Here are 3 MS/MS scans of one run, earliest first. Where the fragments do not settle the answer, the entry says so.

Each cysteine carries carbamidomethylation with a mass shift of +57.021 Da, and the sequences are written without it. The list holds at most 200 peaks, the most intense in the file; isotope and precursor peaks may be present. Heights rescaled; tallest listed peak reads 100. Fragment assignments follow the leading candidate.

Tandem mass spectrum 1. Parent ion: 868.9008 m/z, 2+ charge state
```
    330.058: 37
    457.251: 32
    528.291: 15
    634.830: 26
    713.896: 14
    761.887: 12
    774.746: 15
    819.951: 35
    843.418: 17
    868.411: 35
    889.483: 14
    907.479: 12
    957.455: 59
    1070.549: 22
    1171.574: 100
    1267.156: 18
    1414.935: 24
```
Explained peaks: 457.251 -> y4 | 528.291 -> y5 | 843.418 -> y8 | 957.455 -> y9 | 1070.549 -> y10 | 1171.574 -> y11
Sequence: T(ph)PSTVTLNNNSAPANR
Reliability: 55%
Could also be: TPS(ph)TVTLNNNSAPANR (20%); TPST(ph)VTLNNNSAPANR (10%)
Positional isomers that this scan does not fully resolve.

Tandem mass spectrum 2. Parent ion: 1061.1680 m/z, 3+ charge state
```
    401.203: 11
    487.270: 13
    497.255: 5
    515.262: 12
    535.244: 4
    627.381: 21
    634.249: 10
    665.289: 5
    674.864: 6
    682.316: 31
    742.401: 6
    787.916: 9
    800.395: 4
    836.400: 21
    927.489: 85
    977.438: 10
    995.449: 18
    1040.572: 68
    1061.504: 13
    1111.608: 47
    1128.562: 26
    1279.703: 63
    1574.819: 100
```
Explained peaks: 497.255 -> b5-H2O | 515.262 -> b5 | 627.381 -> y5 | 674.864 -> y13-H3PO4++ | 742.401 -> y6 | 787.916 -> y15-H3PO4++ | 927.489 -> y8 | 1040.572 -> y9 | 1111.608 -> y10 | 1128.562 -> y22-H3PO4++ | 1279.703 -> y12 | 1574.819 -> y15-H3PO4
Sequence: VTAGWPSEPGQGDLNPES(ph)PAALGQDLLEPR
Reliability: 90%
Modified residues: phosphorylation on S18
Monoisotopic mass: 3180.4765 Da

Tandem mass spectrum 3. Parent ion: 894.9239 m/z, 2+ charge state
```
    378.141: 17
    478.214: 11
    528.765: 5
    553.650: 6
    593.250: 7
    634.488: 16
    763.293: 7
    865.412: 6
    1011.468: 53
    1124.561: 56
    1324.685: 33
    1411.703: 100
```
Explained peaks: 378.141 -> b3 | 593.250 -> y5 | 1011.468 -> y9 | 1124.561 -> y10 | 1324.685 -> y12 | 1411.703 -> y13
Sequence: S(ph)PLSSILFSALDSDTR
Reliability: 90%
Modified residues: phosphorylation on S1
Monoisotopic mass: 1787.8343 Da
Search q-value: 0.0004

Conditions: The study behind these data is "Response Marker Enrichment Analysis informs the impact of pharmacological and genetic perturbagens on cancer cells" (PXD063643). Sampled organism(s): Homo sapiens. This study builds and validates an enrichment method, Response Marker Enrichment Analysis, for inferring the effects of drugs on cancer cells from proteomics data. In this phosphoproteomics set, three acute myeloid leukaemia cell lines (P31/FUJ, MV4-11, HL-60) were treated with cytarabine for 2, 6 or 24 hours or left as controls, in triplicate, to build compound activity marker signatures. The sample: strain: HL-60; material: acute myeloid leukaemia cell line cells; health: acute myeloid leukaemia; extract: phosphopeptide enrichment (TiO2). The peptides come from proteins digested with trypsin. Data acquired on Q Exactive.